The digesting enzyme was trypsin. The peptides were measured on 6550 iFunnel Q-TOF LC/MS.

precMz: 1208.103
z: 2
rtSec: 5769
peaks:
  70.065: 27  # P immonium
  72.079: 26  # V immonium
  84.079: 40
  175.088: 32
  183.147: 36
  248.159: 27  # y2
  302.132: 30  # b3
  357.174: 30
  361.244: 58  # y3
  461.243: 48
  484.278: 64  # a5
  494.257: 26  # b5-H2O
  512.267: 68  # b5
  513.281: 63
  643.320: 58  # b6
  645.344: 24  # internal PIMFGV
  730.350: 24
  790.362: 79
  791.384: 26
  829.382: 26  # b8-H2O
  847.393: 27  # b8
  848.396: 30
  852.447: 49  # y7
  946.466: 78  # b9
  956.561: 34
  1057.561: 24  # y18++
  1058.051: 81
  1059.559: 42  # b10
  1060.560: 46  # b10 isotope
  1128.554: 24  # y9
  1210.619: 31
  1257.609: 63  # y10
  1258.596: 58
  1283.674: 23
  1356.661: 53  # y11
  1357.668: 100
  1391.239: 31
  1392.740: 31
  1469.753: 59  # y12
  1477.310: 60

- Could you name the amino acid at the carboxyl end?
  Lysine [K].

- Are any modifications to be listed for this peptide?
  No reportable modification.

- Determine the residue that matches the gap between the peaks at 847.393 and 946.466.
  Gap 99.073: valine (V), residue mass 99.068.

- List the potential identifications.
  {"VSDPIMFGVIVEEFYNDVLTK": "confident"}

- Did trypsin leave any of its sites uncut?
  Zero missed sites.